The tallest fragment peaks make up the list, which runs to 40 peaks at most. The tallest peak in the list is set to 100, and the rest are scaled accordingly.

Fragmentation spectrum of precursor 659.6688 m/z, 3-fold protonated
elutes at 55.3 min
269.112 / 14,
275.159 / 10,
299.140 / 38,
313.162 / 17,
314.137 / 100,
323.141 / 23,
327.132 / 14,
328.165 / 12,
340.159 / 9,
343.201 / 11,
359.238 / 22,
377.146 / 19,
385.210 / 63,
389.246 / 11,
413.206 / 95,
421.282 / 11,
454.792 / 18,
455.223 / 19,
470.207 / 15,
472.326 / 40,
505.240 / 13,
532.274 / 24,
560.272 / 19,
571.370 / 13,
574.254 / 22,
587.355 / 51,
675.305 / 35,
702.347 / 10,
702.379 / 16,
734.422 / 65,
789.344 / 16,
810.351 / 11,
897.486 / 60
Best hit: TPDVFDNKYYFDLIAR
Conf.: 0.98
Elemental formula: C93H133N21O27; Backbone bonds with an ion: 10 of 15; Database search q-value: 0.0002; Observed mass: 1975.985 Da; Stretches of unproven order: T1-D3, K8-Y9, I14-R16
What each peak is: 314.137: b3 | 359.238: y3 | 377.146: internal-FDN | 385.210: a4 | 413.206: b4 | 472.326: y4 | 505.240: internal-FDNK | 560.272: b5 | 574.254: internal-PDVFD | 587.355: y5 | 675.305: b6 | 734.422: y6 | 789.344: b7 | 897.486: y7

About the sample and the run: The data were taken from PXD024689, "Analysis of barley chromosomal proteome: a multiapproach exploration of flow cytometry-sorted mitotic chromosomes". The specimen is from Hordeum vulgare. Protease for the digest: trypsin. Mass spectrometer used: maXis.